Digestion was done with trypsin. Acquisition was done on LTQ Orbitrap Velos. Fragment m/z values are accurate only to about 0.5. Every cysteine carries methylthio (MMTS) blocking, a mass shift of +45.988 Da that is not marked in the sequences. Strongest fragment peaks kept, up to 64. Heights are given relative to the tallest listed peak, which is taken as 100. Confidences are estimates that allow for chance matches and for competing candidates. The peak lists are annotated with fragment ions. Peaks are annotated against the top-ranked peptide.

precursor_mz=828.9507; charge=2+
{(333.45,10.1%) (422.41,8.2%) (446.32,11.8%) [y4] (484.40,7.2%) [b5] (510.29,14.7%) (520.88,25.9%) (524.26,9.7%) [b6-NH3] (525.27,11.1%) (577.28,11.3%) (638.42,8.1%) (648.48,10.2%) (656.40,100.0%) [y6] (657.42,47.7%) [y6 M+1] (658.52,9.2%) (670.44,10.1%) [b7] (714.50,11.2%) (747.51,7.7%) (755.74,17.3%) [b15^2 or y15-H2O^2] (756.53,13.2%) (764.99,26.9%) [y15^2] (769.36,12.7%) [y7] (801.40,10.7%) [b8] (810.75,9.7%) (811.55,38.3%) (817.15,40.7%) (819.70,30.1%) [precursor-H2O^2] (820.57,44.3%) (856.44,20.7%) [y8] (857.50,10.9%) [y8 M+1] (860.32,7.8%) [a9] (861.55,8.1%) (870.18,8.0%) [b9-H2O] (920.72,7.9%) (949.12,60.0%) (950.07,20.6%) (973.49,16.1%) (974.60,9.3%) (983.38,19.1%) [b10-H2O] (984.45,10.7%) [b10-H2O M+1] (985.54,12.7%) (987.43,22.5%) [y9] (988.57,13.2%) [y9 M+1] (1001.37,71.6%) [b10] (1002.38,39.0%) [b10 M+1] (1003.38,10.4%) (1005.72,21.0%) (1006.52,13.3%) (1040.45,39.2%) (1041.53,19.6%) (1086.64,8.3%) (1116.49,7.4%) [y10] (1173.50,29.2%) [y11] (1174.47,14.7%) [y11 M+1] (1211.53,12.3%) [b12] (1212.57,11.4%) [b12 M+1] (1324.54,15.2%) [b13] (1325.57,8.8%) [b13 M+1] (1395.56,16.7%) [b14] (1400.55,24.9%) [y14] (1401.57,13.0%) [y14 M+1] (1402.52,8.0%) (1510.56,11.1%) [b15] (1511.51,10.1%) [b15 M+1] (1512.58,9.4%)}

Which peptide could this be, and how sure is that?
KQGGLGEMSIPLLADK, 99%

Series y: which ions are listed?
y4, y6, y7, y8, y9, y10, y11, y14 and y15.

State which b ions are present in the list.
b5, b7, b8, b10, b12, b13, b14 and b15.

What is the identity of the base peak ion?
At m/z 656.40: y6, corresponding to the last 6 residues (PLLADK), charge 1+.